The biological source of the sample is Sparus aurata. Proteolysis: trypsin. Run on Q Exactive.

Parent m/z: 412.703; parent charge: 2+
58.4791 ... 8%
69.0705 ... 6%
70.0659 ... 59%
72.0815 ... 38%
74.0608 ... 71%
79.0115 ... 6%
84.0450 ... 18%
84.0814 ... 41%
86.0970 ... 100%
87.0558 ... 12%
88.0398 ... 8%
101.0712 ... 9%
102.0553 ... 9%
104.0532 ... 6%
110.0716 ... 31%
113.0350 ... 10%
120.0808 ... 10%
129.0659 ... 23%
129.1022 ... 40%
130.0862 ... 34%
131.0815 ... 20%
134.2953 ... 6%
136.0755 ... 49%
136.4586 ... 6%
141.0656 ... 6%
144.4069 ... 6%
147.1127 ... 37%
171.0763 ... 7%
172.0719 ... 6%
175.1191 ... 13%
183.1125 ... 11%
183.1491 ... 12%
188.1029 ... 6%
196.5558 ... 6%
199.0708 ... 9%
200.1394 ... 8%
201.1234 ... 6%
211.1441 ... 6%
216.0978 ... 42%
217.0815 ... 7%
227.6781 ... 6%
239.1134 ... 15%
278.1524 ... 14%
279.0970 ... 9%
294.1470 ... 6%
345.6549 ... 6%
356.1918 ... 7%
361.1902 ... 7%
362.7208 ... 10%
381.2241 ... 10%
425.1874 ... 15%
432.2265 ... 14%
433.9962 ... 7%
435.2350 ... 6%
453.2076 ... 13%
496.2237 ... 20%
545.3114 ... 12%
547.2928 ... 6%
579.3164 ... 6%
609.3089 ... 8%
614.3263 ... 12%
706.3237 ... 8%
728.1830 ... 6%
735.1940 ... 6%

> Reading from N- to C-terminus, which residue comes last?
K (lysine).

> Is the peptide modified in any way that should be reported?
Yes, report oxidation on M5.

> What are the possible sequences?
TNLAM[Oxidation]MK [probable]

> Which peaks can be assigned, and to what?
- a1, 74.0608
- K-NH3 immonium, 84.0814
- L/I immonium, 86.0970
- N immonium, 87.0558
- M immonium, 104.0532
- y1-H2O, 129.1022
- y1-NH3, 130.0862
- y1, 147.1127
- a2, 188.1029
- b2-NH3, 199.0708
- b2, 216.0978
- y2, 278.1524
- y3-CH4SO, 361.1902
- y3, 425.1874
- y4-CH4SO, 432.2265
- y4, 496.2237
- y5-CH4SO, 545.3114
- y5, 609.3089
- y6-NH3, 706.3237

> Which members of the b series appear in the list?
b2.